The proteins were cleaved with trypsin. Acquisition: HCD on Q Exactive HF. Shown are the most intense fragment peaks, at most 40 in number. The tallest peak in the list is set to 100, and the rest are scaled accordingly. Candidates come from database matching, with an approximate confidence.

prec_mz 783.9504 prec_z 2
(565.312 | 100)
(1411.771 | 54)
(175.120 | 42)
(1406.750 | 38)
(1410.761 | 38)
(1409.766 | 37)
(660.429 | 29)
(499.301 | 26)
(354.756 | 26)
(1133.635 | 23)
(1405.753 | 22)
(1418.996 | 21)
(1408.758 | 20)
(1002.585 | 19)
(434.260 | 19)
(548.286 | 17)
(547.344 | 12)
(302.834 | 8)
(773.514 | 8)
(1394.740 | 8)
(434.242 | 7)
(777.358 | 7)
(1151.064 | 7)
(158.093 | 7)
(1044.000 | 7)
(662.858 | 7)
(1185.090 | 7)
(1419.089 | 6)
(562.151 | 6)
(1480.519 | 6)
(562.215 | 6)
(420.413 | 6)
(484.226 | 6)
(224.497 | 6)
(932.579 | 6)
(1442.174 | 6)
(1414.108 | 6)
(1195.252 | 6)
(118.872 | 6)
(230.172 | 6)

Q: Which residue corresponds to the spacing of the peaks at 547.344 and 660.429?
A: For a gap of 113.085, the match is leucine or isoleucine (L/I), with residue mass 113.084.

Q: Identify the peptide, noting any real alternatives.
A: (tmtpro)-ELLLNDNYLR (99%)

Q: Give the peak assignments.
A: 158.093 = y1-NH3; 175.120 = y1; 434.242 = y3-NH3; 434.260 = b1; 547.344 = b2; 548.286 = y4-NH3; 565.312 = y4; 660.429 = b3; 773.514 = b4; 777.358 = y6-NH3; 1002.585 = b6; 1133.635 = y9

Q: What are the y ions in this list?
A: y1, y4 and y9.

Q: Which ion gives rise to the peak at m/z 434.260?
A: The peak at m/z 434.260 is assigned to b1, which represents the first residue (E), charge 1+.